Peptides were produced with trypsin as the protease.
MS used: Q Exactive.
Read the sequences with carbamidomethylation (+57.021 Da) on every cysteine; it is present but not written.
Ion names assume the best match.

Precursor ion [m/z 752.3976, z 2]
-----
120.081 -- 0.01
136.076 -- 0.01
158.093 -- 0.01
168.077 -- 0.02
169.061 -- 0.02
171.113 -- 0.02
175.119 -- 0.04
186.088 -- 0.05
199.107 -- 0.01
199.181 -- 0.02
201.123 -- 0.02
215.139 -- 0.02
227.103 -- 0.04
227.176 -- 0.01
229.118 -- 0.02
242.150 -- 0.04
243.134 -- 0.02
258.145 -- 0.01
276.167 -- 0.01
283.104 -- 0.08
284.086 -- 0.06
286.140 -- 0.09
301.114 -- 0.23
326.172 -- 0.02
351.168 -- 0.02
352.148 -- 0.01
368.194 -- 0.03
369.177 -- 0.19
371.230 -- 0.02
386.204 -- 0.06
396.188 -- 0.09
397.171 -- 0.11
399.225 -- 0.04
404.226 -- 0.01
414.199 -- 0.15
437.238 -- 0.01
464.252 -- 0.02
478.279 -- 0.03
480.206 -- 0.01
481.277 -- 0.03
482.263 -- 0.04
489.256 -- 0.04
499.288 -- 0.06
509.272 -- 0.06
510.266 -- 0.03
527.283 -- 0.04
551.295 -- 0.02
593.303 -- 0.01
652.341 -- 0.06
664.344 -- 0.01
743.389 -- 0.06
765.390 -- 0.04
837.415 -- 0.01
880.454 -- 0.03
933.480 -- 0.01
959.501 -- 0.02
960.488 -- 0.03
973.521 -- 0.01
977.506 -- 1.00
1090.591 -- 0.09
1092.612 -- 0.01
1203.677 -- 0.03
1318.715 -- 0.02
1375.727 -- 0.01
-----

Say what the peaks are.
| m/z | ion |
|---|---|
| 977.506 | y_8 |
| 301.114 | b_3 |
| 414.199 | b_4 |
| 397.171 | b_4-17 |
| 286.140 | internal GDL |
| 1090.591 | y_9 |
| 396.188 | b_4-18 |
| 283.104 | b_3-18 |
| 386.204 | a_4 |
| 284.086 | b_3-17 |
| 499.288 | a_5 |
| 509.272 | b_5-18 |
| 652.341 | y_5 |
| 743.389 | parent-18(2+) |
| 186.088 | b_2 |
| 175.119 | y_1 |
| 489.256 | y_8(2+) |
| 399.225 | internal GDLL |
| 527.283 | b_5 |
| 227.103 | internal PE |
| 880.454 | y_7 |
| 960.488 | y_8-17 |
| 1203.677 | y_10 |
| 551.295 | y_4 |
| 168.077 | b_2-18 |
| 326.172 | internal PEV |
| 169.061 | b_2-17 |
| 201.123 | internal VT |
| 199.181 | internal LL-28 |
| 229.118 | internal DL |
| 959.501 | y_8-18 |
| 404.226 | y_3 |
| 199.107 | internal PE-28 |
| 1375.727 | y_12 |
| 276.167 | y_2 |
| 227.176 | internal LL |
| 158.093 | a_2 |
| 120.081 | imm. F |

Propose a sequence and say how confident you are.
QGDLLPEVTFQTR, probability 0.99

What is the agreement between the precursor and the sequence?
The mass error is +5.1 ppm, as the calculated m/z is 752.3937.

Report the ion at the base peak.
m/z 977.506 is identified as y_8, representing the last 8 residues (PEVTFQTR), charge 1+.